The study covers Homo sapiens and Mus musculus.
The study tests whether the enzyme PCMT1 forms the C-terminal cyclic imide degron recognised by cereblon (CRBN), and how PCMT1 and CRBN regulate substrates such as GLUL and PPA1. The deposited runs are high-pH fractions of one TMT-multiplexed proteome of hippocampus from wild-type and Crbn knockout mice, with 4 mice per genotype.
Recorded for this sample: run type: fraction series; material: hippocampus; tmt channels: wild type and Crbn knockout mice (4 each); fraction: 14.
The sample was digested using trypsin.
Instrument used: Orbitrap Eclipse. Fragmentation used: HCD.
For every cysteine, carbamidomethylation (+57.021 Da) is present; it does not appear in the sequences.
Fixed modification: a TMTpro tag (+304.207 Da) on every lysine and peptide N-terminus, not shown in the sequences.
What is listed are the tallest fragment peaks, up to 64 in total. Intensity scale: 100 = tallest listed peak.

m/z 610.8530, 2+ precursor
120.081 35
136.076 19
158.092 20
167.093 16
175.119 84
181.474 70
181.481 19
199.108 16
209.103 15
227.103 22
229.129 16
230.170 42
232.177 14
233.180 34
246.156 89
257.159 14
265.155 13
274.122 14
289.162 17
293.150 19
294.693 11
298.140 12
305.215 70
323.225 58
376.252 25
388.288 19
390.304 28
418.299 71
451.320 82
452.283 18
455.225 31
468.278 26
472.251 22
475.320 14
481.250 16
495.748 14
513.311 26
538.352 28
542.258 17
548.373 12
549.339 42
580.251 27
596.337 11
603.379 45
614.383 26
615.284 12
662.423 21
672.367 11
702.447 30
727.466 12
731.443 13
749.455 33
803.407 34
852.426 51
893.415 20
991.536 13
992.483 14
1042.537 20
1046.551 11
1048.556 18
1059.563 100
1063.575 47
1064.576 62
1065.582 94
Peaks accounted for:
175.12	y1
246.16	y2
472.25	y4
672.37	y6
803.41	y7
418.30	b1
549.34	b2
662.42	b3
749.46	b4
158.09	y1-17
229.13	y2-17
455.23	y4-17
542.26	y5-17
731.44	b4-18
390.30	a1
298.14	int(PEA)
305.22	cleaved tag
Interpretation: IMLSPEAR, 0.99
Modified residues: only the fixed ones; Theoretical neutral mass: 1219.6919 Da; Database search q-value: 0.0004; Neutral mass: 1219.691 Da